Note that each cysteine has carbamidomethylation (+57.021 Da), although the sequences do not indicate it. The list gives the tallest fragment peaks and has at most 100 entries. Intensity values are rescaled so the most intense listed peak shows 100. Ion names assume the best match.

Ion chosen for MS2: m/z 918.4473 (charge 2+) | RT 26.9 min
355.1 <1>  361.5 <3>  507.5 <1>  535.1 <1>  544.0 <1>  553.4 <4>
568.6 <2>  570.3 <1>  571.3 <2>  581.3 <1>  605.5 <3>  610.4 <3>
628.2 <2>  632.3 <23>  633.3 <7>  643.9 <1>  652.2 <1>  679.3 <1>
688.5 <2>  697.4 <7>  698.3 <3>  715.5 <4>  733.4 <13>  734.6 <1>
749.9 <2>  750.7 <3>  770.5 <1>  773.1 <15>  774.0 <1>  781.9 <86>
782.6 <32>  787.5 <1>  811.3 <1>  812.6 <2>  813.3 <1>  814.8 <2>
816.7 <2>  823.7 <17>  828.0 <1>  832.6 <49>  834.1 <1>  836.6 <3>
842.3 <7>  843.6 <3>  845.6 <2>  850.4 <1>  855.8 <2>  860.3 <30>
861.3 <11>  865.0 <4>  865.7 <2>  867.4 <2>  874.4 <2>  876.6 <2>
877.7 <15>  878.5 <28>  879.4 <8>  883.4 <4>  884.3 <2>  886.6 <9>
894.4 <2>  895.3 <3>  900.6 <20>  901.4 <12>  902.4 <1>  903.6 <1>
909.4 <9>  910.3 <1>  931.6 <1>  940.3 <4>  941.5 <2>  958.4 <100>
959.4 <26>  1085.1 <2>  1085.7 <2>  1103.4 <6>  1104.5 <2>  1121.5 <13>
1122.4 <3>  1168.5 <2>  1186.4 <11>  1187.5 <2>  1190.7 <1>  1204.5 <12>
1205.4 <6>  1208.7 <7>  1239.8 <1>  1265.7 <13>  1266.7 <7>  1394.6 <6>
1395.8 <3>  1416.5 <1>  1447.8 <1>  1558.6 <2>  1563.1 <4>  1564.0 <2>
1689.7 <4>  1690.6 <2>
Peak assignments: 632.3 -> y5, 733.4 -> y6 +T, 958.4 -> y8 +PQ, 1121.5 -> y9 +Y, 1208.7 -> y10 +S, 1265.7 -> y11 +G, 1394.6 -> y12 +E, 781.9 -> y14^2+ +PA, 832.6 -> y15^2+ +T, 628.2 -> b7, 878.5 -> b9 +SY, 1103.4 -> b11 +PQ, 1204.5 -> b12 +T, 1689.7 -> b16, 773.1 -> y14-H2O^2+, 553.4 -> b6-H2O, 697.4 -> b8-H2O, 860.3 -> b9-H2O, 1186.4 -> b12-H2O, 1558.6 -> b15-H2O, 909.4 -> prec-H2O^2+, 698.3 -> b8-H2O 13C, 734.6 -> y6 13C, 879.4 -> b9 13C, 959.4 -> y8 13C, 1122.4 -> y9 13C, 1205.4 -> b12 13C, 1266.7 -> y11 13C, 1395.8 -> y12 13C, 1690.6 -> b16 13C
Leading candidate: TATPAEGSYPQTPM[Oxidation]QLK
Est. probability: 0.99
Formula: C79H126N20O28S | Error: +1.6 ppm | Bond coverage: 10 of 16 | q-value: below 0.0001

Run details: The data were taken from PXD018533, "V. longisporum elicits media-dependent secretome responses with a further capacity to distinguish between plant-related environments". In terms of species, the sample is from Verticillium longisporum. Sample details: strain: Vl43; material: culture supernatant (exoproteome); medium: simulated xylem medium; time: 4 days in test medium after 4 days pre-culture. The peptides come from proteins digested with trypsin. How were the spectra acquired? On LTQ Orbitrap Velos, using CID. Fragment masses are of low resolution, good to about 0.5 m/z.